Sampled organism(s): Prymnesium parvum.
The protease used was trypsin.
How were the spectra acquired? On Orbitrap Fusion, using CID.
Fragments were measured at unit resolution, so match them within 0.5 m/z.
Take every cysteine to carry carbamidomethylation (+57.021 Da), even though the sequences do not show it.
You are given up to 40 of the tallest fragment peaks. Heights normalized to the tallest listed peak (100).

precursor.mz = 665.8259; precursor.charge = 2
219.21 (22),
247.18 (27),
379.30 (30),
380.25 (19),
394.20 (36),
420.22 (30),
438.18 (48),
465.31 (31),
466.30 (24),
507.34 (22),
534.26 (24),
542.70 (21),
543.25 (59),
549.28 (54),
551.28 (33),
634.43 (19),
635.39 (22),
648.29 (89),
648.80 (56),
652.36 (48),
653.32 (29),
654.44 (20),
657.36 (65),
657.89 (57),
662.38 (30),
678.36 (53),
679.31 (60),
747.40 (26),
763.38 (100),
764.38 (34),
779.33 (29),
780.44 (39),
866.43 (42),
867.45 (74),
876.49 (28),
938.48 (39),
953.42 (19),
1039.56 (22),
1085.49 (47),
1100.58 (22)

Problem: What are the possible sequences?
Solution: VFFASTGNQFGR - 99%

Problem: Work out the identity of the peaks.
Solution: 219.21 -> a2; 247.18 -> b2; 379.30 -> y3; 394.20 -> b3; 465.31 -> b4; 507.34 -> y4; 534.26 -> b5-H2O; 543.25 -> y10²⁺; 635.39 -> b6-H2O; 678.36 -> y6; 779.33 -> y7; 866.43 -> y8

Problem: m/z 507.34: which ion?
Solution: You are looking at y4 at m/z 507.34, which corresponds to the last 4 residues (QFGR), charge 1+.